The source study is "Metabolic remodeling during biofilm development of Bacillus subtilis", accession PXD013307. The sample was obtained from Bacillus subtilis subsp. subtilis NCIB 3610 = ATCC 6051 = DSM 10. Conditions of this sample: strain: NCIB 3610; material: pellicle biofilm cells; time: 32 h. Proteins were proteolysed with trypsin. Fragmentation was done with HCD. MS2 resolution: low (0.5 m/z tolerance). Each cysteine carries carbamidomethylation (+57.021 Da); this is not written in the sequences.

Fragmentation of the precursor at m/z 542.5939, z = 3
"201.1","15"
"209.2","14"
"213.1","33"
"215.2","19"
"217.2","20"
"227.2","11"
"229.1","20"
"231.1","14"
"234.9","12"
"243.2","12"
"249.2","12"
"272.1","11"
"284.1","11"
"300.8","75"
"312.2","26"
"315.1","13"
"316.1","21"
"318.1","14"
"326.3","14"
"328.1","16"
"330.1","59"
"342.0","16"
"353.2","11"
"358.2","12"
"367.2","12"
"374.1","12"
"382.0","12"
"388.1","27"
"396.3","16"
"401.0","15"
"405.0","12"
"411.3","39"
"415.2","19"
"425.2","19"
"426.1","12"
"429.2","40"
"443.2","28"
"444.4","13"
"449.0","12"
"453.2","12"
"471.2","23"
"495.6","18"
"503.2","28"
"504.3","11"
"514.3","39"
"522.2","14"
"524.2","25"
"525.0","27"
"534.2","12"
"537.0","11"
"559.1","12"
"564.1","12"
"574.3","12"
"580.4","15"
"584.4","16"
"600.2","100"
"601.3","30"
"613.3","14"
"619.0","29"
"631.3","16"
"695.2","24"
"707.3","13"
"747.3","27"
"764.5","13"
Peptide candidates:
1. SM(+15.99)MSELLAFPDVNR | likely
2. SMM(+15.99)SELLAFPDVNR | unlikely
The site of the modification is ambiguous.
Source protein: Uncharacterized aromatic compound monooxygenase YhjG (yhjG, O07561)
Position in protein: 358-371
Organism: Bacillus subtilis
Observed mass: 1624.760 Da
Ion assignments (best match): {"y5": 600.2, "y5(2+)": 300.8, "y5+i": 601.3, "y4": 503.2, "y3": 388.1, "y6": 747.3, "b6": 695.2, "b2": 234.9, "b5-H2O": 564.1, "y4+i": 504.3, "y2-NH3": 272.1}